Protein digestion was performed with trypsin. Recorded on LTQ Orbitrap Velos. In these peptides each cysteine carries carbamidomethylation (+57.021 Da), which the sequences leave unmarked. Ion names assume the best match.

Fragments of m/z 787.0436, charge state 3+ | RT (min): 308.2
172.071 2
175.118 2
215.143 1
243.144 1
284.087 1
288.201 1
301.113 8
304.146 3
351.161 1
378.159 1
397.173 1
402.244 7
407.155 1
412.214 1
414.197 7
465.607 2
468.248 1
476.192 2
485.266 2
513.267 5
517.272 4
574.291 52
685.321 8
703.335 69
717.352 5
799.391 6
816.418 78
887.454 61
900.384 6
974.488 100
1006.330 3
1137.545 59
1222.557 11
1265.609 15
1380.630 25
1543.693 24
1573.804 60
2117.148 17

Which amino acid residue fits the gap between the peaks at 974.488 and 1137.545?
They sit 163.057 apart, and that matches tyrosine (Y) (residue mass 163.063).

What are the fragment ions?
172.071 = b2, 175.118 = y1, 284.087 = b3-NH3, 288.201 = y2, 301.113 = b3, 397.173 = b4-NH3, 402.244 = y3, 407.155 = internal YDGA, 414.197 = b4, 485.266 = a5, 513.267 = b5, 517.272 = y4, 574.291 = y5, 685.321 = y6-H2O, 703.335 = y6, 717.352 = b7, 799.391 = b8-NH3, 816.418 = b8, 887.454 = y8, 974.488 = y9, 1137.545 = y10, 1222.557 = b12, 1265.609 = y12, 1380.630 = y13, 1543.693 = b15

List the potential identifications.
1) NGELVGFVYDGAYSALEGDNLR [secure]

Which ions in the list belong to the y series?
y1, y2, y3, y4, y5, y6, y8, y9, y10, y12 and y13.

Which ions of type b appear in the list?
b2, b3, b4, b5, b7, b8, b12 and b15.

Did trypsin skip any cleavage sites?
There are none.